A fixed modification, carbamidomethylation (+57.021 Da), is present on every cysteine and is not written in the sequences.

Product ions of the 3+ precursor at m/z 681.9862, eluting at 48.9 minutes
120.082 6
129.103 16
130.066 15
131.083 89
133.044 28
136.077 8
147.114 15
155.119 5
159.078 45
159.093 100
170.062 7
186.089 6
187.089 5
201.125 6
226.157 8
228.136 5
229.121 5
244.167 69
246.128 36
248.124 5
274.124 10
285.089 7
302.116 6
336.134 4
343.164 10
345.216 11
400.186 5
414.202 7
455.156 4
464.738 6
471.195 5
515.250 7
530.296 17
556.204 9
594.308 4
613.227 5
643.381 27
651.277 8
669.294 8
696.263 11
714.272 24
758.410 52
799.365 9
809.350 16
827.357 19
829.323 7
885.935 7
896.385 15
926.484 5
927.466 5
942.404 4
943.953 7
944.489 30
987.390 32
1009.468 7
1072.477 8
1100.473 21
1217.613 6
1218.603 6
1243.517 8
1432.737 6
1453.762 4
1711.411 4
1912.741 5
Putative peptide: SASDDHTICLWDINATPK, 0.99
Share of listed intensity explained: 80%
Protein: Probable histone-binding protein Caf1 (LOC113509042, A0A7E5X604)
Protein's organism: Trichoplusia ni
Stretches of unproven order: S1-A2, S3-H6, N14-A15
Peak identities:
129.103	y1-H2O
131.083	a2
133.044	imm C(cam)
147.114	y1
159.078	b2
159.093	imm W
186.089	internal NA
201.125	internal DI-CO
226.157	y2-H2O
228.136	internal IN
229.121	internal DI
244.167	y2
246.128	internal IC-CO
274.124	internal IC
302.116	internal WD
343.164	internal DIN
345.216	y3
414.202	internal DINA
455.156	internal SDDH
530.296	y5
613.227	b6
643.381	y6
696.263	b7-H2O
714.272	b7
758.410	y7
799.365	a8
809.350	b8-H2O
827.357	b8
926.484	y8-H2O
927.466	y8-NH3
944.489	y8
987.390	b9
1072.477	a10
1100.473	b10
1217.613	y10

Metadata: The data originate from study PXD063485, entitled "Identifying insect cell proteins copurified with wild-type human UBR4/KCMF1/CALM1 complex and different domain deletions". Material from Trichoplusia ni was analysed. Conditions of this sample: strain: High Five cells; material: purified recombinant human UBR4/KCMF1/CALM1 complex with copurified insect proteins; extract: HisTrap affinity and size-exclusion purification. Proteins were subjected to digestion with trypsin. Data were collected with HCD fragmentation on Orbitrap Exploris 480.